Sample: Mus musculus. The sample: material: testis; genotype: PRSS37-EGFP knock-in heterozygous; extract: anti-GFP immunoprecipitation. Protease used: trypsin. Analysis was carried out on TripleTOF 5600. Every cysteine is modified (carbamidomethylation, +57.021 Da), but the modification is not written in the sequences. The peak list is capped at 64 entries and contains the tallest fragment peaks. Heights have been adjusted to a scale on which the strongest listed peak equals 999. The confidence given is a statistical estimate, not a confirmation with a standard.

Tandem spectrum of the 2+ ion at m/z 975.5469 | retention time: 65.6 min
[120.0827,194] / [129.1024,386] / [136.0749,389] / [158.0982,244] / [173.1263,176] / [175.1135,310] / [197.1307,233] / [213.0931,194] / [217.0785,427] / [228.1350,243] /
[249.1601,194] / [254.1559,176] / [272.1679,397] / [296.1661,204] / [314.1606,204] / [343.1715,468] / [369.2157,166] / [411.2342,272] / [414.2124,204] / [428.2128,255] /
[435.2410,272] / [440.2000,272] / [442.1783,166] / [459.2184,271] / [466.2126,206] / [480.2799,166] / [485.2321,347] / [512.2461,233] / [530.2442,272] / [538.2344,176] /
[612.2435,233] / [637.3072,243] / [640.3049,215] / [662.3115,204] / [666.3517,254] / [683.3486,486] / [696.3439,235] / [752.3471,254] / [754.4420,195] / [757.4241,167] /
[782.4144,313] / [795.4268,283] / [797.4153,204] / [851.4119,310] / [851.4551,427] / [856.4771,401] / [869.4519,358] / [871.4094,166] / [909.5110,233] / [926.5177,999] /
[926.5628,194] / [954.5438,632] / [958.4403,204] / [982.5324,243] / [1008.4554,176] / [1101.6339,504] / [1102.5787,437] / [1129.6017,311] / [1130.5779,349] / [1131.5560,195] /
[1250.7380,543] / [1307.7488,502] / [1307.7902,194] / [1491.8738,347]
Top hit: SELEALGPVKPILEELGR
Estimated probability: 90%
Close rivals: nothing close
Molecular formula: C87H148N22O28
Calculated monoisotopic mass: 1949.0833 Da
Mass error: -2.1 ppm
Intensity explained: 21%
Bond coverage: 7 of 17
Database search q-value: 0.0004
Protein match: Testis-specific serine kinase substrate (Tsks, O54887)
Location: 402-419
Measured neutral mass: 1949.079 Da
Order not fixed by the main ion series: S1-E2, L3-E4, V9-K10, P11-R18
Ions assigned:
b2	217.0785
b5	530.2442
b8	797.4153
b16-NH3²⁺	851.4551
y8-NH3	909.5110
y8	926.5177
y11	1250.7380
y12	1307.7488
y14	1491.8738